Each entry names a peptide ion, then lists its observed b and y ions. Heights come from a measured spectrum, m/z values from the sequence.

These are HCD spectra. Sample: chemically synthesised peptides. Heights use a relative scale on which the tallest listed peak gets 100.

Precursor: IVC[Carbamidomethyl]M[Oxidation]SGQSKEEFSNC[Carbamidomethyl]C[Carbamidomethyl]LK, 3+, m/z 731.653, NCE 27
• (147.113,7%) [y1]
• (213.160,13%) [b2]
• (694.301,8%) [y5]
• (701.310,9%) [y11 2+]
• (781.333,15%) [y6]
• (793.851,14%) [y13 2+]
• (807.350,6%) [b14 2+]
• (837.367,28%) [y14 2+]
• (879.370,7%) [b8]
• (910.884,21%) [y15 2+]
• (990.900,100%) [y16 2+]
• (1040.434,21%) [y17 2+]
• (1057.444,11%) [y8]
• (1186.487,8%) [y9]
• (1401.614,7%) [y11]

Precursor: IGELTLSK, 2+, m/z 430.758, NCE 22
• (147.113,1%) [y1]
• (171.113,16%) [b2]
• (234.145,4%) [y2]
• (300.155,8%) [b3]
• (345.705,1%) [y6 2+]
• (347.229,3%) [y3]
• (374.216,1%) [y7 2+]
• (413.239,2%) [b4]
• (448.277,8%) [y4]
• (514.287,1%) [b5]
• (561.361,13%) [y5]
• (627.371,1%) [b6]
• (690.403,27%) [y6]
• (714.403,1%) [b7]
• (747.425,100%) [y7]

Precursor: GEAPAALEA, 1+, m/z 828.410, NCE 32
• (187.071,34%) [b2]
• (219.098,19%) [y2]
• (258.108,67%) [b3]
• (332.182,10%) [y3]
• (355.161,33%) [b4]
• (403.219,8%) [y4]
• (426.198,65%) [b5]
• (497.235,93%) [b6]
• (571.309,100%) [y6]
• (610.320,58%) [b7]
• (642.346,13%) [y7]
• (739.362,19%) [b8]

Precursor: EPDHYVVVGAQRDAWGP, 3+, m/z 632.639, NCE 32
• (116.071,84%) [y1]
• (173.092,100%) [y2]
• (359.171,3%) [y3]
• (479.188,6%) [b4]
• (642.252,7%) [b5]
• (701.337,6%) [y6]
• (733.855,3%) [b13 2+]
• (741.320,16%) [b6]
• (769.373,20%) [b14 2+]
• (829.395,9%) [y7]
• (840.389,19%) [b7]
• (862.413,6%) [b15 2+]
• (890.924,7%) [b16 2+]
• (900.432,6%) [y8]
• (939.457,3%) [b8]
• (957.454,28%) [y9]
• (1056.522,8%) [y10]

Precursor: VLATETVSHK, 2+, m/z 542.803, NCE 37
• (147.113,14%) [y1]
• (213.160,96%) [b2]
• (284.172,38%) [y2]
• (284.197,6%) [b3]
• (350.685,1%) [y6 2+]
• (371.204,58%) [y3]
• (385.245,1%) [b4]
• (401.209,10%) [y7 2+]
• (436.727,6%) [y8 2+]
• (470.272,16%) [y4]
• (493.269,4%) [y9 2+]
• (571.320,34%) [y5]
• (615.335,1%) [b6]
• (700.362,27%) [y6]
• (801.410,49%) [y7]
• (872.447,100%) [y8]
• (985.531,13%) [y9]

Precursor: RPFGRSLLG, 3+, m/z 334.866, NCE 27
• (189.123,4%) [y2]
• (254.161,6%) [b2]
• (307.680,11%) [b5 2+]
• (351.196,65%) [b6 2+]
• (407.738,100%) [b7 2+]
• (458.251,1%) [b4]
• (464.280,14%) [b8 2+]
• (602.362,1%) [y6]
• (814.468,1%) [b7]

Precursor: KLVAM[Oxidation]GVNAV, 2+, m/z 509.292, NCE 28
• (118.086,42%) [y1]
• (189.123,38%) [y2]
• (242.186,8%) [b2]
• (280.167,5%) [b5 2+]
• (303.166,12%) [y3]
• (341.255,30%) [b3]
• (358.212,9%) [b7 2+]
• (412.292,15%) [b4]
• (415.234,23%) [b8 2+]
• (450.752,100%) [b9 2+]
• (459.256,15%) [y5]
• (559.327,19%) [b5]
• (606.292,3%) [y6]
• (616.349,22%) [b6]
• (677.329,6%) [y7]
• (715.417,51%) [b7]
• (829.460,94%) [b8]
• (889.481,10%) [y9]
• (900.497,68%) [b9]

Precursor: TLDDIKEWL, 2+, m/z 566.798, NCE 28
• (132.102,29%) [y1]
• (215.139,49%) [b2]
• (318.181,4%) [y2]
• (330.166,9%) [b3]
• (447.224,1%) [y3]
• (516.274,2%) [y8 2+]
• (558.277,4%) [b5]
• (575.319,19%) [y4]
• (686.372,1%) [b6]
• (688.403,16%) [y5]
• (803.430,14%) [y6]
• (815.415,10%) [b7]
• (918.457,100%) [y7]
• (1001.494,20%) [b8]
• (1031.541,4%) [y8]

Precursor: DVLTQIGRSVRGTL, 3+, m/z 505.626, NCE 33
• (132.102,2%) [y1]
• (215.103,14%) [b2]
• (233.150,1%) [y2]
• (328.187,1%) [b3]
• (394.741,1%) [y7 2+]
• (423.251,3%) [y8 2+]
• (429.234,1%) [b4]
• (446.272,1%) [y4]
• (479.793,4%) [y9 2+]
• (535.304,1%) [b10 2+]
• (543.823,11%) [y10 2+]
• (545.341,1%) [y5]
• (594.346,52%) [y11 2+]
• (632.373,1%) [y6]
• (650.888,100%) [y12 2+]
• (700.423,1%) [y13 2+]
• (1069.600,1%) [b10]

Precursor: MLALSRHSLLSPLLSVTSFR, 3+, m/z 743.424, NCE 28
• (175.119,14%) [y1]
• (245.132,22%) [b2]
• (316.169,14%) [b3]
• (409.219,5%) [y3]
• (448.742,20%) [b8 2+]
• (505.284,30%) [b9 2+]
• (510.298,55%) [y9 2+]
• (553.814,8%) [y10 2+]
• (561.826,34%) [b10 2+]
• (605.342,60%) [b11 2+]
• (609.336,15%) [y5]
• (610.356,21%) [y11 2+]
• (653.869,10%) [b12 2+]
• (696.367,100%) [y6]
• (710.411,22%) [b13 2+]
• (710.414,22%) [y13 2+]
• (766.953,15%) [b14 2+]
• (809.445,46%) [b7]
• (809.452,46%) [y7]
• (810.469,31%) [b15 2+]
• (900.510,7%) [y16 2+]
• (922.536,14%) [y8]
• (992.571,23%) [y18 2+]
• (1009.561,8%) [b9]
• (1019.588,68%) [y9]
• (1106.620,31%) [y10]
• (1122.645,14%) [b10]
• (1209.677,18%) [b11]
• (1219.704,8%) [y11]

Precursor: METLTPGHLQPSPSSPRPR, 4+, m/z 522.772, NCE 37
• (175.119,10%) [y1]
• (261.090,35%) [b2]
• (272.172,5%) [y2]
• (362.138,10%) [b3]
• (398.725,24%) [y7 2+]
• (442.241,11%) [y8 2+]
• (453.581,35%) [y12 3+]
• (472.588,12%) [y13 3+]
• (490.767,100%) [y9 2+]
• (504.939,69%) [y14 3+]
• (525.326,3%) [y4]
• (538.622,27%) [y15 3+]
• (554.797,30%) [y10 2+]
• (611.339,42%) [y11 2+]
• (679.868,15%) [y12 2+]
• (708.379,30%) [y13 2+]
• (756.905,97%) [y14 2+]
• (796.442,11%) [y7]
• (807.429,24%) [y15 2+]
• (863.971,4%) [y16 2+]
• (883.474,10%) [y8]
• (980.527,28%) [y9]
• (1108.586,3%) [y10]